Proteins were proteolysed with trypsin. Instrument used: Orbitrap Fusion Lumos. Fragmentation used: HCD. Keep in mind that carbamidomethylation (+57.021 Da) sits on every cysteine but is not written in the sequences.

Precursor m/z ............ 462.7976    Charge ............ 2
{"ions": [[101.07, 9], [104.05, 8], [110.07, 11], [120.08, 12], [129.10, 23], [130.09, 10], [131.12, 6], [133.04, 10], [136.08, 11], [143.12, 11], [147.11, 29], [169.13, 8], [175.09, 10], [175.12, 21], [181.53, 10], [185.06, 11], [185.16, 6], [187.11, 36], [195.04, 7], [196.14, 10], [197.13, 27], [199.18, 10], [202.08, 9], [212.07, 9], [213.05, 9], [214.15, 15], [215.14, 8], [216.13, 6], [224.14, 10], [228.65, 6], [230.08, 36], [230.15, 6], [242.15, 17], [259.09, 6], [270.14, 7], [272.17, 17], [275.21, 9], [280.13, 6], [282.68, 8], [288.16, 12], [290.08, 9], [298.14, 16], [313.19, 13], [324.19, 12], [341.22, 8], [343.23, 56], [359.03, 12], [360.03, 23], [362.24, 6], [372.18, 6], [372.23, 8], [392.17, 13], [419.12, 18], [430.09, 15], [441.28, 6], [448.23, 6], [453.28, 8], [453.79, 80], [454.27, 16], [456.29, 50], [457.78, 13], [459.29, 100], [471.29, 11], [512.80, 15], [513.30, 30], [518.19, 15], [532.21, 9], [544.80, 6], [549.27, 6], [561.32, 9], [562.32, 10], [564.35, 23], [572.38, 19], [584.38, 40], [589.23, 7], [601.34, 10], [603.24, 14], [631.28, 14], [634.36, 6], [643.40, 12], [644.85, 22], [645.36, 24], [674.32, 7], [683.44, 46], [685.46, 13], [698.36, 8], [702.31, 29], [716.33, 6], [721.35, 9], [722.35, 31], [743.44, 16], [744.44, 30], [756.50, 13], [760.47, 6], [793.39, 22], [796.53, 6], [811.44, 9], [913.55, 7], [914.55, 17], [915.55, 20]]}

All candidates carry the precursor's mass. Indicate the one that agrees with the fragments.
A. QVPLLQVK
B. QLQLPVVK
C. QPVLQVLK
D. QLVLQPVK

D (QLVLQPVK).

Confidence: high, 99%
Peak assignments: 101.07 (a1) | 129.10 (y1-H2O) | 130.09 (y1-NH3) | 147.11 (y1) | 214.15 (a2) | 224.14 (b2-H2O) | 242.15 (b2) | 324.19 (b3-NH3) | 341.22 (b3) | 343.23 (y3) | 453.28 (y4-H2O) | 453.79 (p-H2O++) | 454.27 (y4-NH3) | 471.29 (y4) | 564.35 (b5-H2O) | 584.38 (y5) | 683.44 (y6) | 760.47 (b7-H2O) | 796.53 (y7)